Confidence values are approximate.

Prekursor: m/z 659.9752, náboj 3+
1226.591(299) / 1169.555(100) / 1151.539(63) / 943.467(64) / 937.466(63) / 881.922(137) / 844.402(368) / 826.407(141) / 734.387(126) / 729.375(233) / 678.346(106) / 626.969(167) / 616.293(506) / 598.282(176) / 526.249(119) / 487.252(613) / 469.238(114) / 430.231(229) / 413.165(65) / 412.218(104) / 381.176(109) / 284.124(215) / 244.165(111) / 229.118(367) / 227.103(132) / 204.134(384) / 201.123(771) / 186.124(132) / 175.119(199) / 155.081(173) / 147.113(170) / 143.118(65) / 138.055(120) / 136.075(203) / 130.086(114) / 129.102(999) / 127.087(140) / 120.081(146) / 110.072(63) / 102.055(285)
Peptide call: VES(ph)DLKGPEVDIEGPEGK (prob. 99%)
Monoisotopic mass: 1976.8980 Da
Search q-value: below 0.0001
Species: Homo sapiens
Fragment matches: 147.113 (y1) | 204.134 (y2) | 430.231 (y4) | 487.252 (y5) | 616.293 (y6) | 729.375 (y7) | 844.402 (y8) | 943.467 (y9) | 1169.555 (y11) | 1226.591 (y12) | 734.387 (y14++) | 229.118 (b2) | 129.102 (y1-H2O) | 130.086 (y1-NH3) | 186.124 (y2-H2O) | 412.218 (y4-H2O) | 469.238 (y5-H2O) | 598.282 (y6-H2O) | 413.165 (b4-H3PO4) | 526.249 (b5-H3PO4) | 937.466 (b9-H3PO4) | 201.123 (a2) | 127.087 (int GP-CO) | 155.081 (int GP) | 227.103 (int PE) | 284.124 (int GPE) | 102.055 (Imm-E)

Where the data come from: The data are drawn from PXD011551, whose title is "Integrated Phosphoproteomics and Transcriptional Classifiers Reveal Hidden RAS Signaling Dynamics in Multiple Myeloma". Sample source (organism): Homo sapiens. Conditions of this sample: health: multiple myeloma; strain: AMO-1; extract: phosphopeptide enrichment (Fe3+-IMAC). Enzyme used for proteolysis: trypsin. Instrument: Q Exactive Plus; fragmentation: HCD.